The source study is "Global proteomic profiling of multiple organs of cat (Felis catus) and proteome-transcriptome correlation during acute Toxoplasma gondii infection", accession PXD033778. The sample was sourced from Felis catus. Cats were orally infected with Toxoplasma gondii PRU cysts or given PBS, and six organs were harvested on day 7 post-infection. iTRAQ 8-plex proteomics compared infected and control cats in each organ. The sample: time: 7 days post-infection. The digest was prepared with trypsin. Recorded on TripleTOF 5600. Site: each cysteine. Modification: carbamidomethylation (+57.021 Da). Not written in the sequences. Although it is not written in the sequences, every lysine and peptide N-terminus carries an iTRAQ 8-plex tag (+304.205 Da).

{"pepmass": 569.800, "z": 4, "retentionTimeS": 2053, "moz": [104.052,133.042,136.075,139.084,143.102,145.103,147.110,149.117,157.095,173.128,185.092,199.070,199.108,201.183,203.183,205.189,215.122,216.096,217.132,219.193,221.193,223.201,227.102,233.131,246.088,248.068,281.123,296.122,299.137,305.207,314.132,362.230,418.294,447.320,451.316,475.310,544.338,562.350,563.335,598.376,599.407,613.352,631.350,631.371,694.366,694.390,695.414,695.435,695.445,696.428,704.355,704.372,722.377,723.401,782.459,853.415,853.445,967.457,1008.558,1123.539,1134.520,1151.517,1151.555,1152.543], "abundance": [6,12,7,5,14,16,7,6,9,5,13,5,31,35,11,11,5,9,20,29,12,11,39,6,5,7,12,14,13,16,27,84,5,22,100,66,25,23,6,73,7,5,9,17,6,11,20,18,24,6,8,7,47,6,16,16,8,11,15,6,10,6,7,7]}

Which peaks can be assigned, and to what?
104.052 Imm-M, 133.042 Imm-C(cam), 157.095 internal SP-CO, 185.092 internal SP, 199.108 internal PE-CO, 216.096 internal NT, 227.102 internal PE, 246.088 internal MN, 248.068 internal SC, 296.122 internal PES-H2O, 314.132 internal PES, 362.230 b(1), 447.320 a(2), 451.316 y(1), 475.310 b(2), 544.338 b(3)-H2O, 562.350 b(3), 598.376 y(2), 695.435 y(3), 704.372 b(4)-H2O, 722.377 b(4), 782.459 y(4), 853.415 b(5), 967.457 b(6), 1008.558 y(6), 1151.555 b(8)-H2O, 1152.543 b(8)-NH3

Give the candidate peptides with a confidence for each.
GISCMNTTVPESPFK, 99%

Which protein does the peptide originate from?
inorganic diphosphatase (PPA1, A0ABI7YW96), residues 239 to 253.